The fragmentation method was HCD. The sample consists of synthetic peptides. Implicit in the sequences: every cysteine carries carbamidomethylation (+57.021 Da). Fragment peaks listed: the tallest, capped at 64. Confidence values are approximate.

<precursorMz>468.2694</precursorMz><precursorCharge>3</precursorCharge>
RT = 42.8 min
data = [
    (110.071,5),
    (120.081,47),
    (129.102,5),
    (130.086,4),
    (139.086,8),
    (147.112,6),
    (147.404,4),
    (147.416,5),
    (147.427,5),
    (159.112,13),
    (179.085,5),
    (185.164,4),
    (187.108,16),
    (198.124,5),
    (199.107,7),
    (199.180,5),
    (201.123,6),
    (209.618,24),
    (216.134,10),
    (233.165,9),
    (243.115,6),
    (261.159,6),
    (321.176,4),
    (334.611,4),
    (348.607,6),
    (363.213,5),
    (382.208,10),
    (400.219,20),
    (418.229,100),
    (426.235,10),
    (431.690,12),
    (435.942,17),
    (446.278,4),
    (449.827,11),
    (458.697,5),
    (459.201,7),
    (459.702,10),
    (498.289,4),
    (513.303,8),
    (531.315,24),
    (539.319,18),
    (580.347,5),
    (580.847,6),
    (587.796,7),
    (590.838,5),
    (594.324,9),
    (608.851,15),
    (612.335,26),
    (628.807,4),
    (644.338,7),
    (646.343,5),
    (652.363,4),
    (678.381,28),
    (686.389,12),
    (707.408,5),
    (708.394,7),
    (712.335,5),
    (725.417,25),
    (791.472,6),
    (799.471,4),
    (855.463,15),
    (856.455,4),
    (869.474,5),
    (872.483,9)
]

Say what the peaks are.
- y1 +K, 147.112
- y3 +SS, 321.176
- y4 +P, 418.229
- y4(2+), 209.618
- y5 +I, 531.315
- y6 +F, 678.381
- y7 +I, 791.472
- y11(2+), 608.851
- y12(2+) +S, 652.363
- b2 +VS, 187.108
- b5 +PTL, 498.289
- b6 +N, 612.335
- b7 +I, 725.417
- b8 +F, 872.483
- y1-H2O, 129.102
- y1-NH3, 130.086
- y2-H2O, 216.134
- y4-H2O, 400.219
- y5-H2O, 513.303
- b6-H2O, 594.324
- b7-H2O, 707.408
- b7-NH3, 708.394
- b8-NH3, 855.463
- a2, 159.112
- int(PT), 199.107
- int(IF-CO), 233.165
- int(IF), 261.159
- int(PTLN), 426.235
- int(PTLNI), 539.319
- int(PTLNIF), 686.389
- F immonium, 120.081

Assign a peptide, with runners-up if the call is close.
{"VSPTLNIFIPSSK": 0.99}

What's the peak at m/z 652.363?
The identity of the m/z 652.363 peak is y12(2+): the last 12 residues (SPTLNIFIPSSK), charge 2+.